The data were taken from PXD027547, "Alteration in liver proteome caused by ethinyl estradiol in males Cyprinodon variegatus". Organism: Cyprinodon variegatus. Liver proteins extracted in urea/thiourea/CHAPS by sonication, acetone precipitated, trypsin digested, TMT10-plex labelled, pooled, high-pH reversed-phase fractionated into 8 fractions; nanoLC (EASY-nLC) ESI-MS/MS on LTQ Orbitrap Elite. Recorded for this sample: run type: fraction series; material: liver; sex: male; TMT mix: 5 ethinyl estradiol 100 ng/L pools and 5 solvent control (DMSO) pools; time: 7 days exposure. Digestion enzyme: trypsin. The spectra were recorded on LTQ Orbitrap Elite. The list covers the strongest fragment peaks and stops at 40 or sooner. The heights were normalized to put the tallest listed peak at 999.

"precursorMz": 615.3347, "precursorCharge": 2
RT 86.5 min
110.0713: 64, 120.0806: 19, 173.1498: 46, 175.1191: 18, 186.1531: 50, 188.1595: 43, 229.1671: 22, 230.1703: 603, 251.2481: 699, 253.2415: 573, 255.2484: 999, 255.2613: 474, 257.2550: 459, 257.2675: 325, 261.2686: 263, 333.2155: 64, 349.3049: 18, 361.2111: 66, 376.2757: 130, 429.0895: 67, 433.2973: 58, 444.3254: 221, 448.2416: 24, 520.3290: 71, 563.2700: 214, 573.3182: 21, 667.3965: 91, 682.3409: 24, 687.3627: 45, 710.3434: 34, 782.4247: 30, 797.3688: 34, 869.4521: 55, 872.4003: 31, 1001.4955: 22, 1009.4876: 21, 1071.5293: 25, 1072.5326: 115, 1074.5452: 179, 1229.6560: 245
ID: (tmt)-MSDFSGK(tmt) (prob. 90%)
Formula: C48[13C]8H90N10[15N]2O16S
Calculated monoisotopic mass: 1228.6528 Da
Explained intensity: 27%
Bond coverage: 6 of 6
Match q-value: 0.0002
Measured neutral mass: 1228.655 Da
Peak assignments: 120.0806 (immonium F), 230.1703 (cleaved tag), 333.2155 (a(1)), 361.2111 (b(1)), 376.2757 (y(1)), 433.2973 (y(2)), 448.2416 (b(2)), 520.3290 (y(3)), 563.2700 (b(3)), 667.3965 (y(4)), 682.3409 (a(4)), 710.3434 (b(4)), 782.4247 (y(5)), 797.3688 (b(5)), 869.4521 (y(6)), 1229.6560 (p)